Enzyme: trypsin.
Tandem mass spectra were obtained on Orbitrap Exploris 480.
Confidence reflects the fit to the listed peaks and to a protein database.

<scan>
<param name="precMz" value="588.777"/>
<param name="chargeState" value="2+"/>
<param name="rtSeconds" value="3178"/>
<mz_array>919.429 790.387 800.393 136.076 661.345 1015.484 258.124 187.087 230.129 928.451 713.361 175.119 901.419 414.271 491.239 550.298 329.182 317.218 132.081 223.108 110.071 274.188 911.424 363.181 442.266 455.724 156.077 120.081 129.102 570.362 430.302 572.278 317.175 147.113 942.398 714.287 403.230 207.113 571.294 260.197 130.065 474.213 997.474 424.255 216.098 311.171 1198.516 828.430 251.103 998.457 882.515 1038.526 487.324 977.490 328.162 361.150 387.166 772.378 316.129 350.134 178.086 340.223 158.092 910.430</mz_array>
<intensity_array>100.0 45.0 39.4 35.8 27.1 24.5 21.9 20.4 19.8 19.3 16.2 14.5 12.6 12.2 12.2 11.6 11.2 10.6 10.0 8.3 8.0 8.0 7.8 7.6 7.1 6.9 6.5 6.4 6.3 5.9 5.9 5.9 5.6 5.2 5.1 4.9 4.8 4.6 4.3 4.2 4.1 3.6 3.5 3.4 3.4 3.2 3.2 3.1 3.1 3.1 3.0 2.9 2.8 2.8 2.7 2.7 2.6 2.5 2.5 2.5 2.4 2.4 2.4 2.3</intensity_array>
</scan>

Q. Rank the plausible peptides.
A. AWEEAVQGMR (confident)

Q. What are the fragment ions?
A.
158.092,y1-NH3
175.119,y1
230.129,a2
258.124,b2
316.129,int WE
363.181,y3
387.166,b3
474.213,y4-NH3
491.239,y4
661.345,y6
772.378,y7-H2O
790.387,y7
901.419,y8-H2O
919.429,y8